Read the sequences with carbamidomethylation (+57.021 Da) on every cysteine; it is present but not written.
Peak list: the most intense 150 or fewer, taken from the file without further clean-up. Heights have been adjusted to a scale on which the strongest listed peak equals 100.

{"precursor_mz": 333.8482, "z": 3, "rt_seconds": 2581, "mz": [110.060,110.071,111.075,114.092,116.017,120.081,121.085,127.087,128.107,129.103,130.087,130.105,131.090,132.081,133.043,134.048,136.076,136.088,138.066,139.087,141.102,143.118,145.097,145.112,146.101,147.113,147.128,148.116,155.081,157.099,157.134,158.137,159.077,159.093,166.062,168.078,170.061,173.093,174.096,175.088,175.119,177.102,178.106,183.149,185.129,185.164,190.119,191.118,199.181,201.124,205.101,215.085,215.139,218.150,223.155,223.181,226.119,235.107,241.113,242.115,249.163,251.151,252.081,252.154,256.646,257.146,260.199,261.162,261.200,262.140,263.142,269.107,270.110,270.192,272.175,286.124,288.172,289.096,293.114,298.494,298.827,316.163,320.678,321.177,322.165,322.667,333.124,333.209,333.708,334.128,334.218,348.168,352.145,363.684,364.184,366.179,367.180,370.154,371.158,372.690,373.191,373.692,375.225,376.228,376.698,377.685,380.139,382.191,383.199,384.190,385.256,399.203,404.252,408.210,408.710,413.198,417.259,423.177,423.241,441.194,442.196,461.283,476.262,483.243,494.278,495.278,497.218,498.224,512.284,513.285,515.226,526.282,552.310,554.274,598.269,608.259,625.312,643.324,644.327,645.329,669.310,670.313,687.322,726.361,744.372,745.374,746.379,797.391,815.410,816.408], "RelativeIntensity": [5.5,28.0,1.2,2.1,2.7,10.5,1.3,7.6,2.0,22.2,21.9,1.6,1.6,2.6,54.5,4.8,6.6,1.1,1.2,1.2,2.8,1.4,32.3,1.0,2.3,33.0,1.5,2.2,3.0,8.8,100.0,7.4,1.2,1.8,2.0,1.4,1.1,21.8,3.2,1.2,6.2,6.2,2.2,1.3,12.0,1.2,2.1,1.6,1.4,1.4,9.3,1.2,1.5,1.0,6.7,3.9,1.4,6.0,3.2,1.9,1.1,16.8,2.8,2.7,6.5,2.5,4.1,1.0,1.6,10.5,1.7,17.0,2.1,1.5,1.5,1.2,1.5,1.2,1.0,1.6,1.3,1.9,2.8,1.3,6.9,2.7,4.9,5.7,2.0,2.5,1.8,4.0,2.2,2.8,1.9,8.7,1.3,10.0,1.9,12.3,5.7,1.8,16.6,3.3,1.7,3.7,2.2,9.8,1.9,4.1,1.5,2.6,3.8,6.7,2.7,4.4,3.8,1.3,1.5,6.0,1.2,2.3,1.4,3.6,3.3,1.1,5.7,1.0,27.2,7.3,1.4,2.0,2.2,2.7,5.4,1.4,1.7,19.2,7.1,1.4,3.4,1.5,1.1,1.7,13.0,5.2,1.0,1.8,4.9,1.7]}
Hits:
  AIATMHLDK, probability 0.99
Chemical formula: C43H74N12O13S
Calculated monoisotopic mass: 998.5219 Da
Matched intensity: 67%
Bond coverage: 7 of 8
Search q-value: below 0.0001
From protein: Fatty acid synthase (O01678)
Measured neutral mass: 998.523 Da
Residues whose order the peaks leave open: A1-I2
Peaks accounted for: 157.134 (a(2)+) | 147.113 (y(1)+) | 145.097 (internal AT-CO) | 110.071 (immonium H) | 512.284 (y(4)+) | 129.103 (y(1)-H2O+) | 130.087 (y(1)-NH3+) | 173.093 (internal AT) | 643.324 (y(5)+) | 269.107 (internal MH) | 251.151 (internal HL) | 375.225 (y(3)+) | 744.372 (y(6)+) | 372.690 (y(6)++) | 185.129 (b(2)+) | 262.140 (y(2)+) | 370.154 (internal TMH) | 382.191 (internal MHL) | 366.179 (internal HLD) | 158.137 (a(2)+ M+1) | 513.285 (y(4)+ M+1) | 644.327 (y(5)+ M+1) | 322.165 (y(5)++) | 408.210 (y(7)++) | 223.155 (internal HL-CO) | 256.646 (y(4)++) | 441.194 (internal ATMH) | 373.191 (y(6)++ M+1) | 497.218 (internal MHLD) | 745.374 (y(6)+ M+1) | 815.410 (y(7)+) | 483.243 (internal TMHL) | 494.278 (y(4)-H2O+) | 376.228 (y(3)+ M+1) | 241.113 (internal MH-CO) | 174.096 (internal AT M+1) | 155.081 (internal AT-H2O) | 363.684 (y(6)-H2O++) | 408.710 (y(7)++ M+1) | 322.667 (y(5)++ M+1) | 252.154 (internal HL M+1) | 399.203 (y(7)-H2O++) | 257.146 (y(4)++ M+1) | 146.101 (internal AT-CO M+1) | 352.145 (internal TMH-H2O) | 148.116 (y(1)+ M+1) | 270.110 (internal MH M+1) | 364.184 (y(6)-H2O++ M+1) | 371.158 (internal TMH M+1) | 797.391 (y(7)-H2O+) | 373.692 (y(6)++ M+2) | 625.312 (b(6)+) | 816.408 (y(7)+ M+1) | 726.361 (y(6)-H2O+) | 263.142 (y(2)+ M+1) | 131.090 (y(1)-NH3+ M+1) | 130.105 (y(1)-H2O+ M+1) | 645.329 (y(5)+ M+2) | 367.180 (internal HLD M+1) | 111.075 (immonium H M+1) | 442.196 (internal ATMH M+1) | 495.278 (y(4)-H2O+ M+1) | 746.379 (y(6)+ M+2) | 498.224 (internal MHLD M+1)

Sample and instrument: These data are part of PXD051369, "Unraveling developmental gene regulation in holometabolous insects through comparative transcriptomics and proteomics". The sample under study is from Bombyx mori. Sample conditions: material: whole animal; time: pupa, day 3 post-pupation; stage: pupa. Protein cleavage by trypsin. The instrument was Orbitrap Exploris 480, and the fragmentation method was HCD.